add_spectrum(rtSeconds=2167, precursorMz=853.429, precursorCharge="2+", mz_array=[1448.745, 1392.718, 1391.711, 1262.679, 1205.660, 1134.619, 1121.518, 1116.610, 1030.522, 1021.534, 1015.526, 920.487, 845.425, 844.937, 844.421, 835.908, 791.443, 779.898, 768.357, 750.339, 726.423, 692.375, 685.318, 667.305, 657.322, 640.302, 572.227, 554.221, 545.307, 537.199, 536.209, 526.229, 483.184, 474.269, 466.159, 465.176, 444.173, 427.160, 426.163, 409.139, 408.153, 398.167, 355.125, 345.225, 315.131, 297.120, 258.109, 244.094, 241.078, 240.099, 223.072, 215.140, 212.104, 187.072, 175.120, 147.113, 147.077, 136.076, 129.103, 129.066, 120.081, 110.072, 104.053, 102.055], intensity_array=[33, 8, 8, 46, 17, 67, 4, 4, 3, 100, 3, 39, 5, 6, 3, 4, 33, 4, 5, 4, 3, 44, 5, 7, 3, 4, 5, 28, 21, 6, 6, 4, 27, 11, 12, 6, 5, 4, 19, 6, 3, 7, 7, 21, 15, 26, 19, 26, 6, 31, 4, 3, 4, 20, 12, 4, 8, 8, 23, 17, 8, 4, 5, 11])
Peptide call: EQGEGALTEVFAEGIR (0.99)
Mods: none
Molecular formula: C73H116N20O27
Calculated mass: 1704.8319 Da
Matched intensity: 82%
Bond coverage: 13 of 15
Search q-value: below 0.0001
Source protein: Phosphoenolpyruvate synthase (ppsA, Q6LY97)
Residues whose order the peaks leave open: E1-Q2, G14-I15
Fragment ions: {"1021.534": "y9", "1134.619": "y10", "1262.679": "y12", "692.375": "y6", "920.487": "y8", "791.443": "y7", "1448.745": "y14", "240.099": "b2-H2O", "554.221": "b6-H2O", "483.184": "b5-H2O", "244.094": "int. GEG", "297.120": "b3-H2O", "345.225": "y3", "545.307": "y5", "187.072": "int. GE", "426.163": "b4-H2O", "258.109": "b2", "129.066": "int. GA", "1205.660": "y11", "315.131": "b3", "175.120": "y1", "102.055": "a1", "474.269": "y4", "1392.718": "y13 13C", "1391.711": "y13", "120.081": "imm(F)", "667.305": "b7-H2O", "768.357": "b8-H2O", "444.173": "b4", "572.227": "b6", "685.318": "b7", "1116.610": "y10-H2O", "779.898": "y15-H2O²⁺", "657.322": "a7", "844.421": "p-H2O²⁺", "215.140": "int. LT"}

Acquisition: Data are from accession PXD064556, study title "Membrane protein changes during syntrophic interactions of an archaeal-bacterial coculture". Species in the dataset: Nitratidesulfovibrio vulgaris str. Hildenborough and Methanococcus maripaludis S2. Sample conditions: treatment: monoculture; material: whole cells; medium: CCMA medium, anaerobic, 37 °C; time: stationary phase. Cleavage enzyme: trypsin. For these measurements the instrument was Orbitrap Exploris 480 and fragmentation was done by HCD.